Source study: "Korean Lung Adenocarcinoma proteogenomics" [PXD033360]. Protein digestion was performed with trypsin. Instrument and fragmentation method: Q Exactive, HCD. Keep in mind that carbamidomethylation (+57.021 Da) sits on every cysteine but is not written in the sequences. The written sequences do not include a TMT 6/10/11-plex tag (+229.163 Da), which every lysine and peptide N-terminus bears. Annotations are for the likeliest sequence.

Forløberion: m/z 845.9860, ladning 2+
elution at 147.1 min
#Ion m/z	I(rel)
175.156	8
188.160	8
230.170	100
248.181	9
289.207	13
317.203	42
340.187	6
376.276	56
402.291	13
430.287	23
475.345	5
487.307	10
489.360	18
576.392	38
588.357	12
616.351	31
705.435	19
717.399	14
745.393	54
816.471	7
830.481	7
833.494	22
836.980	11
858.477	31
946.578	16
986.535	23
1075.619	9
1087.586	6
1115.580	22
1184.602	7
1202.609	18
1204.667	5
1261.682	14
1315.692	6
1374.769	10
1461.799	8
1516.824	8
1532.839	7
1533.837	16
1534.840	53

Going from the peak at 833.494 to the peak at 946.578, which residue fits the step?
The residue mass of leucine or isoleucine (L/I) is 113.084, which matches the gap of 113.084.

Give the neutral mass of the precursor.
First m/z − 1.00728, then × 2: 1689.957 Da.

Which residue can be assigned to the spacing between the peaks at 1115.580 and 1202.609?
The step is 87.029; serine (S) has residue mass 87.032 and matches it.

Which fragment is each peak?
230.170 -> intact tag, 376.276 -> y1, 745.393 -> b5, 317.203 -> b1, 576.392 -> y3, 616.351 -> b4, 858.477 -> b6, 430.287 -> b2, 986.535 -> b7, 1115.580 -> b8, 833.494 -> y5, 705.435 -> y4, 489.360 -> y2, 1202.609 -> b9, 946.578 -> y6, 1261.682 -> y9, 717.399 -> a5, 289.207 -> a1, 402.291 -> a2, 588.357 -> a4, 836.980 -> precursor-H2O^2, 1374.769 -> y10, 487.307 -> b3, 1075.619 -> y7, 816.471 -> y5-NH3, 830.481 -> a6, 1184.602 -> b9-H2O, 1315.692 -> b10, 1087.586 -> a8, 1204.667 -> y8

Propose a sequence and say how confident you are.
SLGEEIQESLK
How sure: 0.99

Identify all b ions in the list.
b1, b2, b3, b4, b5, b6, b7, b8, b9 and b10.

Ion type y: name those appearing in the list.
y1, y2, y3, y4, y5, y6, y7, y8, y9 and y10.

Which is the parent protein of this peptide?
Nestin (NES, P48681), residues 548 to 558.

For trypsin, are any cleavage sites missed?
None present.